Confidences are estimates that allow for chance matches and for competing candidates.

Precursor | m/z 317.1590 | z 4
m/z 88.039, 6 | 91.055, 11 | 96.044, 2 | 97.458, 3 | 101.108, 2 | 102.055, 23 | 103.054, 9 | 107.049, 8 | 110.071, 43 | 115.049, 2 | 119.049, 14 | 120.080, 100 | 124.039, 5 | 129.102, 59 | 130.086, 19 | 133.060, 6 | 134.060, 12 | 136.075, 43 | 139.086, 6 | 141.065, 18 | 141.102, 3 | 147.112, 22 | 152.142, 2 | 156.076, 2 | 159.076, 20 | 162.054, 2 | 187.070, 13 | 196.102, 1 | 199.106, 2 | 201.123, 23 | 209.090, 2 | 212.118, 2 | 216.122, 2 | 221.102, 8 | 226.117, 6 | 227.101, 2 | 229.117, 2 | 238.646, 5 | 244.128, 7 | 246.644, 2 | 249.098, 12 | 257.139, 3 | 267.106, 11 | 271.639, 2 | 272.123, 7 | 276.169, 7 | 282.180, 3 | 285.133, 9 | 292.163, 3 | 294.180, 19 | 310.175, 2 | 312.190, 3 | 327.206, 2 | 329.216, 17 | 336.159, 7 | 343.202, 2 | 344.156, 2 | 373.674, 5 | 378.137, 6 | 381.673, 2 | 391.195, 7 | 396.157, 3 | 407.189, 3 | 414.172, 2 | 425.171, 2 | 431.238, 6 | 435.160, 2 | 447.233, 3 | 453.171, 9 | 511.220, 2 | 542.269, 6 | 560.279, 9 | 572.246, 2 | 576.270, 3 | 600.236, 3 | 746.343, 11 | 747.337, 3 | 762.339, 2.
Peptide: none found

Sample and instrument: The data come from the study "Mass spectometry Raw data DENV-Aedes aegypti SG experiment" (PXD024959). Species in the dataset: Aedes aegypti and Dengue virus. The protease used was trypsin.